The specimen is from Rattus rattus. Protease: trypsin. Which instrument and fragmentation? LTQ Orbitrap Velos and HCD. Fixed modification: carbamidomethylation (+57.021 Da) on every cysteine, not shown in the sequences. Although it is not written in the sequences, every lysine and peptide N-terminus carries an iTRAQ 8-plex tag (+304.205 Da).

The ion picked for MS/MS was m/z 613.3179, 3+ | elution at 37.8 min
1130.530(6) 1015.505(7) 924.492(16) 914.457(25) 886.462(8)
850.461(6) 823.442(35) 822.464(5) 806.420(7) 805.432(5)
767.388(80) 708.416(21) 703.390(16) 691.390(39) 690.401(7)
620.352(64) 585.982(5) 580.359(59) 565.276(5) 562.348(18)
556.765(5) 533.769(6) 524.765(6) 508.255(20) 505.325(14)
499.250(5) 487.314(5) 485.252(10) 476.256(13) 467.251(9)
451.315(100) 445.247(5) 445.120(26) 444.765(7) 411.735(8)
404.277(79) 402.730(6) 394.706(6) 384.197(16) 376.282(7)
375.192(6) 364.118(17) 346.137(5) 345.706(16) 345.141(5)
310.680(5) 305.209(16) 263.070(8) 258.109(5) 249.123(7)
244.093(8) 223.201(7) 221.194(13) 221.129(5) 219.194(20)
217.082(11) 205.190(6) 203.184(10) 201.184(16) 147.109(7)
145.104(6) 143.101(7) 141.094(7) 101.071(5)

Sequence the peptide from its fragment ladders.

The precursor is at m/z 613.3179, its charge is 3+, and its neutral mass is 1836.932 Da.

Beginning at water plus a proton (19.018), read the y ions from the C-terminus:
y1 451.315: +432.297 = K(+304.21)
y2 580.359: +129.044 = E
y3 708.416: +128.057 = Q
y4 823.442: +115.026 = D
y5 924.492: +101.050 = T
From the final y ion to the whole peptide (MH+): 913.45 = residues not identified by this step

b series, reading in from the N-terminus, initial value a proton (1.007):
b1 404.277: +403.270 = V with the terminal +304.21
b2 505.325: +101.048 = T
b3 620.352: +115.027 = D
b4 767.388: +147.036 = M(+15.99)
b5 914.457: +147.069 = F
b6 1015.505: +101.048 = T
b7 1130.530: +115.025 = D
From the last b ion to the whole peptide (MH+, less water): 689.40 = residues not identified by this step

The spectrum matches VTDM[Oxidation]FTDQEK, whose calculated mass is 1836.939 Da.

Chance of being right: 0.99
What each peak is:
m/z 451.315: y1
m/z 580.359: y2
m/z 708.416: y3
m/z 823.442: y4
m/z 924.492: y5
m/z 404.277: b1
m/z 505.325: b2
m/z 620.352: b3
m/z 767.388: b4
m/z 914.457: b5
m/z 1015.505: b6
m/z 1130.530: b7
m/z 562.348: y2-H2O
m/z 690.401: y3-H2O
m/z 691.390: y3-NH3
m/z 345.706: y3-H2O++
m/z 805.432: y4-H2O
m/z 806.420: y4-NH3
m/z 487.314: b2-H2O
m/z 703.390: b4-CH4SO
m/z 850.461: b5-CH4SO
m/z 376.282: a1
m/z 886.462: a5
m/z 217.082: int TD
m/z 221.129: int FT-CO
m/z 244.093: int DQ
m/z 249.123: int FT
m/z 258.109: int QE
m/z 263.070: int DM[Oxidation]
m/z 345.141: int TDQ
m/z 364.118: int TDM[Oxidation]
m/z 101.071: immonium Q
m/z 305.209: cleaved tag